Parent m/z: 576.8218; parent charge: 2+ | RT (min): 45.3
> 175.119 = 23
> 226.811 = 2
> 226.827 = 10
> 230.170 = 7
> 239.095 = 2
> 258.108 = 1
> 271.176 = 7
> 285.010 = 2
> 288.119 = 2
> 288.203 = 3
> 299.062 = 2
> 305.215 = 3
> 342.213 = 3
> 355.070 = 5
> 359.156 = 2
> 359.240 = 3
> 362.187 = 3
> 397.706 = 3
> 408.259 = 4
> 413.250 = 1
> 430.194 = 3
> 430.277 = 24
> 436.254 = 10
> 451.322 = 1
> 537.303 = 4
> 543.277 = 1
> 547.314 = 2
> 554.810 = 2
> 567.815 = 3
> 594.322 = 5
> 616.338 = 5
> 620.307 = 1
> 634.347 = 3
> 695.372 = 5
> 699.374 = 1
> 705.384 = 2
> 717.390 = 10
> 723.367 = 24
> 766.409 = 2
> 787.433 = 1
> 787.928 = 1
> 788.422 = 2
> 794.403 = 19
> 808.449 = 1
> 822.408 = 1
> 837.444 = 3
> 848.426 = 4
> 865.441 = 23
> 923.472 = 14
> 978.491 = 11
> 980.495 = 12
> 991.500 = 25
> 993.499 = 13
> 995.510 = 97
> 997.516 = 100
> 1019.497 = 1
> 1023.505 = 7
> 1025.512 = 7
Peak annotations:
175.119	y(1)
258.108	int. GEA
271.176	y(2)-NH3
288.119	int. TGE
288.203	y(2)
305.215	cleaved tag
342.213	y(3)-NH3
359.156	int. TGEA
359.240	y(3)
408.259	a(1)
413.250	y(4)-NH3
430.277	y(4)
436.254	b(1)
537.303	b(2)
567.815	parent-H2O++
594.322	b(3)
616.338	y(6)
695.372	a(4)
699.374	y(7)-H2O
717.390	y(7)
723.367	b(4)
766.409	a(5)
794.403	b(5)
837.444	a(6)
865.441	b(6)
Best match: [TMTpro]-MTGEAALR
ID confidence: very high
Mods: a TMTpro tag on the N-terminus | Chemical formula: C42[13C]7H86N12[15N]2O15S | Calculated monoisotopic mass: 1151.6293 Da | Intensity explained: 35% | Backbone bonds with an ion: 7 of 7 | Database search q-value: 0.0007 | Neutral mass: 1151.629 Da

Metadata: Enzymatic digestion was performed using trypsin. Spectrometer: Orbitrap Fusion Lumos.